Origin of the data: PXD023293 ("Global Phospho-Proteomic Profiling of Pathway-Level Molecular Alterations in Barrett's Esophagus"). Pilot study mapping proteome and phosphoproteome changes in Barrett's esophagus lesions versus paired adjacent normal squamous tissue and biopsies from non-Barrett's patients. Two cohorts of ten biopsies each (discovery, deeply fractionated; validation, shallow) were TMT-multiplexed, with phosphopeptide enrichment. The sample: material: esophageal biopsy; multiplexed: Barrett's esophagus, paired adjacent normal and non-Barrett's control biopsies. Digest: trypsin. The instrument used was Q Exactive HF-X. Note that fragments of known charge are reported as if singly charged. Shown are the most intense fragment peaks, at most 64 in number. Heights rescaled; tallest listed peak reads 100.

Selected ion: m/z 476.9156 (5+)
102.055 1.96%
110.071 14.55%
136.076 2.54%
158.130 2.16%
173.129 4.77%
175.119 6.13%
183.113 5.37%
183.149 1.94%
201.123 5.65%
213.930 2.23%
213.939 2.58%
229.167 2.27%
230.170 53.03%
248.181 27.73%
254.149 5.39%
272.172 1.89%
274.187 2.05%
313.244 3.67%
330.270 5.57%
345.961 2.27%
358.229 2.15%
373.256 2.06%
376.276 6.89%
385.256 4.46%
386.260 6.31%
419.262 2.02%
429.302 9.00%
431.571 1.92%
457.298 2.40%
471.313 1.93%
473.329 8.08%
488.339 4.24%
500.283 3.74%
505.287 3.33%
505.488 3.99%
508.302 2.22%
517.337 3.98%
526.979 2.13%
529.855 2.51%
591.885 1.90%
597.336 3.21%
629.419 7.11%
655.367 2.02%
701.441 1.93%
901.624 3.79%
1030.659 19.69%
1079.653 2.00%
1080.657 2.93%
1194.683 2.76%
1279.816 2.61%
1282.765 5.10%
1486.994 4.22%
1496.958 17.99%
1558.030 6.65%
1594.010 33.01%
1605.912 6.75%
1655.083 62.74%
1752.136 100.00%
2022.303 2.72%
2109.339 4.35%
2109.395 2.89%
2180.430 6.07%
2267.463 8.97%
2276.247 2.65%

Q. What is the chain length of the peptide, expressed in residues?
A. Residue count: 14.

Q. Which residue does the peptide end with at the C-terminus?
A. Lysine (K)

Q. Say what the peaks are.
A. y(1) = 376.28, y(2) = 473.33, y(4) = 901.62, y(5) = 1030.66, y(7) = 1486.99, y(8) = 1558.03, y(9) = 1655.08, y(10) = 1752.14, y(11) = 2109.40, y(12) = 2180.43, y(13) = 2267.46, b(2) = 201.12, b(4) = 629.42, b(2)-H2O = 183.11, b(3)-H2O = 254.15, a(2) = 173.13, int AK(tmt) = 429.30, imm E = 102.06, cleaved tag = 230.17

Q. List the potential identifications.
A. LSAK(tmt)PPAK(tmt)VEAK(tmt)PK(tmt) (very strong)

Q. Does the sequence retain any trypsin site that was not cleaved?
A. 1: after K8.